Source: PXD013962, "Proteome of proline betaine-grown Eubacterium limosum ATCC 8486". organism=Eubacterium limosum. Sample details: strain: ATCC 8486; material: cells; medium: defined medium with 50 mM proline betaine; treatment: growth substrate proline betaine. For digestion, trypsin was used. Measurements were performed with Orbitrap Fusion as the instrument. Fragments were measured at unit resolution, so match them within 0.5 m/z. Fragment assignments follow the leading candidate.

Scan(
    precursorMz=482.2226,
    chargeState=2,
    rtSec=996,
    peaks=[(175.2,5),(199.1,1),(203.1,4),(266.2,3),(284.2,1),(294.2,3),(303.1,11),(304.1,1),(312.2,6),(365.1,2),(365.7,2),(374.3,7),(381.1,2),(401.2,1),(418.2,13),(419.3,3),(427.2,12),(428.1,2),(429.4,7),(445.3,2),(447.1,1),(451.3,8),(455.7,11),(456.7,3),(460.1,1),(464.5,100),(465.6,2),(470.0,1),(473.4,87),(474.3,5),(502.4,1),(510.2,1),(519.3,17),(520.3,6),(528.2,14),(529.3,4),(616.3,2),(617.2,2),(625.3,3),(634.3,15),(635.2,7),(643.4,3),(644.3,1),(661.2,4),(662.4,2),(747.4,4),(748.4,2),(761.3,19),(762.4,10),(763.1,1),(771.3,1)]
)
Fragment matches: [(175.2, "y1"), (303.1, "y2"), (418.2, "y3"), (519.3, "y4"), (634.3, "y5"), (747.4, "y6"), (374.3, "y6^2"), (661.2, "b6"), (312.2, "b3-H2O"), (427.2, "b4-H2O"), (528.2, "b5-H2O"), (643.4, "b6-H2O"), (761.3, "a7"), (473.4, "precursor-H2O^2"), (419.3, "y3+i"), (428.1, "b4-H2O+i"), (520.3, "y4+i"), (529.3, "b5-H2O+i"), (635.2, "y5+i"), (644.3, "b6-H2O+i"), (662.4, "b6+i"), (748.4, "y6+i")]
Sequence: ESLDTDQR
How sure: secure
PTMs: none
Molecular formula: C37H62N12O18
Error: +0.1 ppm
Intensity explained: 57%
Protein's organism: Eubacterium limosum
Measured neutral mass: 962.431 Da